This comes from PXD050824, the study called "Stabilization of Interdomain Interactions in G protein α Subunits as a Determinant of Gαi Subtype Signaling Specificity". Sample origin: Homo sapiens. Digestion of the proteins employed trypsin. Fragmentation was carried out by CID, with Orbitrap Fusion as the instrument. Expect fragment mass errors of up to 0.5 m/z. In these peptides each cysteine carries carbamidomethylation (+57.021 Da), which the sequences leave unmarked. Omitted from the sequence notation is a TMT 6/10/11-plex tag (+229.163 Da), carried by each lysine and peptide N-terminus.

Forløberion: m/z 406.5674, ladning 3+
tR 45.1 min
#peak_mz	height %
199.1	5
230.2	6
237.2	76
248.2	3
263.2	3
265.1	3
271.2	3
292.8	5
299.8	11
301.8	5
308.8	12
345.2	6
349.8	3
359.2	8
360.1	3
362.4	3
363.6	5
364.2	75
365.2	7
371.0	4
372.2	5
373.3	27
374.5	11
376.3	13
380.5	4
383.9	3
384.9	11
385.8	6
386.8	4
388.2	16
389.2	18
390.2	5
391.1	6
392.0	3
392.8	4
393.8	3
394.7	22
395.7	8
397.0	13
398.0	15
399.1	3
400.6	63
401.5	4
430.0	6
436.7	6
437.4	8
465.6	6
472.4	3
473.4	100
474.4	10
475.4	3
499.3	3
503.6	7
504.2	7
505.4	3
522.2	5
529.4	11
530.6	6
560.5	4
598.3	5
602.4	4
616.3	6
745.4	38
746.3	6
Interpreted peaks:
  376.3 y1
  473.4 y2
  237.2 y2²⁺
  602.4 y3
  472.4 b2
  529.4 b3
  616.3 b4
  308.8 b4²⁺
  745.4 b5
  373.3 b5²⁺
  299.8 b4-H2O²⁺
  364.2 b5-H2O²⁺
  400.6 precursor-H2O³⁺
  474.4 y2 iso1
  746.3 b5 iso1
Best match: NQGSEPK - 0.99
Modified residues: only the fixed ones
Formula: C46[13C]8H90N12[15N]2O17
Intensity explained: 60%
Cleavages seen: 5 of 6
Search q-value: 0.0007
Protein's organism: Homo sapiens
Residues whose order the peaks leave open: N1-Q2